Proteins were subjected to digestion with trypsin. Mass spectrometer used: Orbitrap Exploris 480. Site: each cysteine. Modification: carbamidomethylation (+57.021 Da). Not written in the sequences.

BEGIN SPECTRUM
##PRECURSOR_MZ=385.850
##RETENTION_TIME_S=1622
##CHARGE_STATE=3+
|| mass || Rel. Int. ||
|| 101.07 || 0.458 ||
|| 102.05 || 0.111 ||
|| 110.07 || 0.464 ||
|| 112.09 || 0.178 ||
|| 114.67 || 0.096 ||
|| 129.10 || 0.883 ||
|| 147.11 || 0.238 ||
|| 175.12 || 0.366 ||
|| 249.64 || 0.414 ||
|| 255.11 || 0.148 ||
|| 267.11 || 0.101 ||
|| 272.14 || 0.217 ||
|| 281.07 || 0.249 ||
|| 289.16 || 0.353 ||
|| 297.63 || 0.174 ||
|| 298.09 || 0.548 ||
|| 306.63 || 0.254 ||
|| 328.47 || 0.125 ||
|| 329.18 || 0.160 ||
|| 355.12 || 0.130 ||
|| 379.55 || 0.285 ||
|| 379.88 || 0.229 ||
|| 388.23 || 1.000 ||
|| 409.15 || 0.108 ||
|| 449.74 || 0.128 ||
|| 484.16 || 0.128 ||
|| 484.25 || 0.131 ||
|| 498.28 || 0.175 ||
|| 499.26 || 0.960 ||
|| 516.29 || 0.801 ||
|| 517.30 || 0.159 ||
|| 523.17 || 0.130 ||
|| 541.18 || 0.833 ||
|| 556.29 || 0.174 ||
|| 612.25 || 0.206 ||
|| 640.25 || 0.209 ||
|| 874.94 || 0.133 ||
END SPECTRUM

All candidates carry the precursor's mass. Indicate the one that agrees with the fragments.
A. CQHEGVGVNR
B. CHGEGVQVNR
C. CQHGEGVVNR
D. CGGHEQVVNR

B, peptide CHGEGVQVNR. b and y ions matched in the spectrum: 3 for A, 9 for B, 3 for C and 4 for D.

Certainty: 99%
Identified fragments: y1 = 175.12, y2 = 289.16, y3 = 388.23, y4 = 516.29, b2 = 298.09, b3 = 355.12, b4 = 484.16, b5 = 541.18, b6 = 640.25, y2-17 = 272.14, y4-18 = 498.28, y4-17 = 499.26, b5-18 = 523.17, a6 = 612.25, immonium Q = 101.07, immonium E = 102.05, immonium H = 110.07, immonium R-17 = 112.09